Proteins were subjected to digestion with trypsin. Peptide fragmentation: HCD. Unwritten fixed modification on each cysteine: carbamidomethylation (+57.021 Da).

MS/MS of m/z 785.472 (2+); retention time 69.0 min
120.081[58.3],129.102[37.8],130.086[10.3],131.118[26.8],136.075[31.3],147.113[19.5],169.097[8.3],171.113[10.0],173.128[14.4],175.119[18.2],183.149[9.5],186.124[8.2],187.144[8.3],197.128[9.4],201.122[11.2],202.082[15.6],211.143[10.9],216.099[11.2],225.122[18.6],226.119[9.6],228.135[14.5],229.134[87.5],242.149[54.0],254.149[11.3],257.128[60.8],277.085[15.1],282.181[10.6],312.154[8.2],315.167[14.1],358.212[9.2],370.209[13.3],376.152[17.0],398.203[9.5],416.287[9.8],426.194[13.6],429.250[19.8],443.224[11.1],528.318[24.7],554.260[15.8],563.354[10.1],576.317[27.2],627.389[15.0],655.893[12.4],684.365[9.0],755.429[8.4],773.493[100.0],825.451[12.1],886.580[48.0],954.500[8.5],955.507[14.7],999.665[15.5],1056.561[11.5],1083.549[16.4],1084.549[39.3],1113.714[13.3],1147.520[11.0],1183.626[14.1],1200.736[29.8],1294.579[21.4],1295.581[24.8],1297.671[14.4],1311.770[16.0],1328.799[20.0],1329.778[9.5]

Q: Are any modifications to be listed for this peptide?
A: No, there is none to report.

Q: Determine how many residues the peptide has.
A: 14 residues.

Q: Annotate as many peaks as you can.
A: y1 +K at 147.11 | y4 +AVV at 416.29 | y5 +F at 563.35 | y7 +PI at 773.49 | y8 +I at 886.58 | y9 +I at 999.67 | y10 +N at 1113.71 | y11 +S at 1200.74 | y12 +Q at 1328.80 | b2 +LQ at 242.15 | b3 +Q at 370.21 | b6 +SNI at 684.37 | y1-H2O at 129.10 | y1-NH3 at 130.09 | y12-NH3 at 1311.77 | y12-H2O++ at 655.89 | b2-NH3 at 225.12 | b5-NH3 at 554.26 | int(SNI) at 315.17 | int(PIF) at 358.21 | int(PIFA) at 429.25 | int(QSNI) at 443.22 | int(PIFAV) at 528.32 | int(PIFAVV) at 627.39 | Imm-F at 120.08

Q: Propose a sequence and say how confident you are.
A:
- LQQSNIIPIFAVVK - 0.99

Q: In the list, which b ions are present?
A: b2, b3 and b6.

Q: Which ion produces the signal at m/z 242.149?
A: Assignment for m/z 242.149: b2, i.e. the first 2 residues (LQ), charge 1+.

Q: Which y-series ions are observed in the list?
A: y1, y4, y5, y7, y8, y9, y10, y11 and y12.

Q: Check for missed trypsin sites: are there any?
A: Missed cleavages: none.